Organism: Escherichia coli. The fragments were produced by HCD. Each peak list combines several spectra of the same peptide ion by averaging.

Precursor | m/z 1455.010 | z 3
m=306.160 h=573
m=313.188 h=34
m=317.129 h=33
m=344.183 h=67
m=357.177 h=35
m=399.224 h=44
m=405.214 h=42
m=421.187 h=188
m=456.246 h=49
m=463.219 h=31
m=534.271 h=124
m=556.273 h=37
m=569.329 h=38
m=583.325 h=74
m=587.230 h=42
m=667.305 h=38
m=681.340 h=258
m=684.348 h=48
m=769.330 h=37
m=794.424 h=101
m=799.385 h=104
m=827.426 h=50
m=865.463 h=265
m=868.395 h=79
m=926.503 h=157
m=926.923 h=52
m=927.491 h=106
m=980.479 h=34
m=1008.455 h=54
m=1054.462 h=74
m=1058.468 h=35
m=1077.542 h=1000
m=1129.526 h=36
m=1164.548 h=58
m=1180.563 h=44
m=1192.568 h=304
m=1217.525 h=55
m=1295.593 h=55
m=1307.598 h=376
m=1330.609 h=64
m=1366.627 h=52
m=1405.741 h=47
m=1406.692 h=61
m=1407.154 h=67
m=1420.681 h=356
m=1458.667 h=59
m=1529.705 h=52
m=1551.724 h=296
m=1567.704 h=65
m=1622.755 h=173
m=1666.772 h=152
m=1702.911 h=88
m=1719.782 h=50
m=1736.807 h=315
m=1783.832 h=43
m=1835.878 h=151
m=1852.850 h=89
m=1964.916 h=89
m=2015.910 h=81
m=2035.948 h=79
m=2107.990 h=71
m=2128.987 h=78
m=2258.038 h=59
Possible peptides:
#1 IVADGIDDPHFDASNVGEYLQAAEVNAMLDDPDALFIDMR (very high, 99%)
PTMs: none
Molecular formula: C190H288N48O66S2
Calculated monoisotopic mass: 4362.0097 Da
Explained intensity: 79%
Bond coverage: 28 of 39
From protein: tRNA uridine(34) hydroxylase (trhO, P24188)
Position in protein: 117-156
Species: Escherichia coli
Explained peaks: 306.160 y2, 421.187 y3, 534.271 y4, 681.340 y5, 794.424 y6, 865.463 y7, 1077.542 y9, 1192.568 y10, 1307.598 y11, 1420.681 y12, 1551.724 y13, 1622.755 y14, 1736.807 y15, 1835.878 y16, 1964.916 y17, 2035.948 y18, 399.224 b4, 456.246 b5, 569.329 b6, 799.385 b8, 1180.563 b11, 1295.593 b12, 1366.627 b13, 1567.704 b15, 1666.772 b16, 1852.850 b18, 926.923 b18++, 2015.910 b19, 1008.455 b19++, 2128.987 b20, 1164.548 b22++, 1719.782 y15-NH3, 313.188 int. LQA, 317.129 int. NAM, 357.177 int. ADGI, 405.214 int. YLQ, 463.219 int. GEYL